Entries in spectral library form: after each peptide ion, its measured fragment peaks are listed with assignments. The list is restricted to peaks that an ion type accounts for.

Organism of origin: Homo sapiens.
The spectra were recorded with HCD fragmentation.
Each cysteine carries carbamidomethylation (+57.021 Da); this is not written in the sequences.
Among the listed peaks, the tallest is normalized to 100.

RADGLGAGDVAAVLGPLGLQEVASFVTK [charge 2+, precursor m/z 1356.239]
picco 120.082: 6 (immonium F)
picco 129.103: 9 (y1-H2O)
picco 201.124: 5 (int(VT))
picco 228.146: 11 (b2)
picco 230.151: 5 (y2-H2O)
picco 235.109: 6 (int(SF))
picco 248.160: 35 (y2)
picco 268.166: 6 (int(LGP))
picco 343.173: 100 (b3)
picco 347.230: 19 (y3)
picco 428.214: 9 (int(GLQE))
picco 494.296: 20 (y4)
picco 513.277: 10 (b5)
picco 581.329: 39 (y5)
picco 641.339: 12 (b7)
picco 652.368: 40 (y6)
picco 751.439: 16 (y7)
picco 813.385: 91 (b9)
picco 880.487: 12 (y8)
picco 912.455: 22 (b10)
picco 981.017: 19 (b21^2)
picco 983.490: 26 (b11)
picco 1008.534: 14 (y9)
picco 1054.525: 42 (b12)
picco 1153.598: 77 (b13)
picco 1178.660: 11 (y11)
picco 1238.687: 18 (a14)
picco 1249.658: 5 (b14-NH3)
picco 1266.684: 85 (b14)
picco 1323.699: 51 (b15)
picco 1347.238: 21 (precursor-H2O^2)
picco 1347.733: 47 (precursor-NH3^2)
picco 1388.775: 19 (y13)
picco 1445.802: 37 (y14)
picco 1505.839: 12 (a17)
picco 1533.825: 20 (b17)
picco 1558.883: 21 (y15)
picco 1590.866: 6 (b18)
picco 1703.971: 23 (b19)
picco 1831.999: 5 (b20)
picco 1833.016: 6 (b20 isotope)
picco 1899.122: 23 (y19)
picco 1961.047: 16 (b21)
picco 2060.113: 14 (b22)
picco 2131.156: 6 (b23)
picco 2132.148: 9 (b23 isotope)
picco 2369.304: 18 (y25)
Confidence: very strong, 99%

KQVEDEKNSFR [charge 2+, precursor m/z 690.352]
picco 101.072: 10 (immonium Q)
picco 101.108: 9 (a1)
picco 175.119: 15 (y1)
picco 200.139: 8 (int(QV-CO))
picco 228.135: 11 (int(QV))
picco 239.151: 31 (b2-H2O)
picco 240.135: 37 (b2-NH3)
picco 257.161: 17 (b2)
picco 322.188: 3 (y2)
picco 328.232: 2 (a3)
picco 338.219: 6 (b3-H2O)
picco 339.203: 8 (b3-NH3)
picco 356.232: 15 (b3)
picco 381.700: 2 (y6-H2O^2)
picco 409.220: 7 (y3)
picco 485.275: 5 (b4)
picco 512.734: 6 (y8^2)
picco 523.266: 15 (y4)
picco 562.272: 9 (y9^2)
picco 600.300: 12 (b5)
picco 617.301: 25 (y10-H2O^2)
picco 617.791: 48 (y10-NH3^2)
picco 626.304: 40 (y10^2)
picco 651.361: 18 (y5)
picco 681.346: 15 (precursor-H2O^2)
picco 681.838: 58 (precursor-NH3^2)
picco 729.339: 3 (b6)
picco 780.401: 29 (y6)
picco 857.439: 3 (b7)
picco 895.429: 31 (y7)
picco 1024.473: 58 (y8)
picco 1123.540: 100 (y9)
picco 1234.574: 12 (y10-NH3)
picco 1251.599: 33 (y10)
Confidence: very strong, 99%

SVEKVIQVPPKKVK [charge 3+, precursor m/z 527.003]
picco 101.071: 5 (immonium Q)
picco 129.102: 42 (y1-H2O)
picco 130.086: 6 (y1-NH3)
picco 147.113: 6 (y1)
picco 159.113: 74 (a2)
picco 187.108: 29 (b2)
picco 226.154: 5 (int(PK))
picco 240.134: 17 (int(EK-H2O))
picco 246.180: 4 (y2)
picco 258.147: 5 (int(EK))
picco 316.151: 3 (b3)
picco 323.207: 7 (int(PPK))
picco 348.741: 50 (y6^2)
picco 354.248: 4 (int(PKK))
picco 357.213: 5 (int(VEK))
picco 374.276: 5 (y3)
picco 392.733: 15 (b7^2)
picco 444.248: 5 (b4)
picco 451.305: 11 (int(PPKK))
picco 469.315: 4 (int(KVIQ))
picco 502.372: 5 (y4)
picco 518.852: 3 (y9^2)
picco 521.330: 3 (precursor-NH3^3)
picco 543.314: 20 (b5)
picco 550.370: 7 (int(PPKKV))
picco 568.383: 15 (y10^2)
picco 599.423: 35 (y5)
picco 632.434: 6 (y11^2)
picco 656.398: 22 (b6)
picco 687.944: 4 (y12-H2O^2)
picco 696.476: 100 (y6)
picco 696.953: 13 (y12^2)
picco 767.426: 3 (b7-NH3)
picco 784.457: 26 (b7)
picco 795.548: 10 (y7)
picco 883.523: 13 (b8)
picco 1036.699: 5 (y9)
Confidence: very strong, 99%

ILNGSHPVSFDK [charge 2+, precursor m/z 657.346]
picco 110.071: 25 (immonium H)
picco 120.081: 10 (immonium F)
picco 129.102: 33 (y1-H2O)
picco 130.086: 23 (y1-NH3)
picco 147.113: 36 (y1)
picco 197.128: 7 (int(PV))
picco 199.180: 81 (a2)
picco 200.140: 7 (int(LN-CO))
picco 227.175: 29 (b2)
picco 228.134: 12 (int(LN))
picco 244.129: 9 (y2-H2O)
picco 262.140: 28 (y2)
picco 285.156: 8 (int(LNG))
picco 396.162: 19 (int(NGSH))
picco 409.209: 15 (y3)
picco 496.240: 28 (y4)
picco 544.261: 17 (y10^2)
picco 546.255: 10 (int(PVSFD))
picco 592.286: 15 (y11-NH3^2)
picco 600.801: 11 (y11^2)
picco 604.321: 7 (b6-H2O)
picco 674.348: 10 (y6-H2O)
picco 692.361: 100 (y6)
picco 811.406: 10 (y7-H2O)
picco 829.417: 15 (y7)
picco 973.471: 13 (y9)
picco 1087.516: 36 (y10)
Confidence: very strong, 99%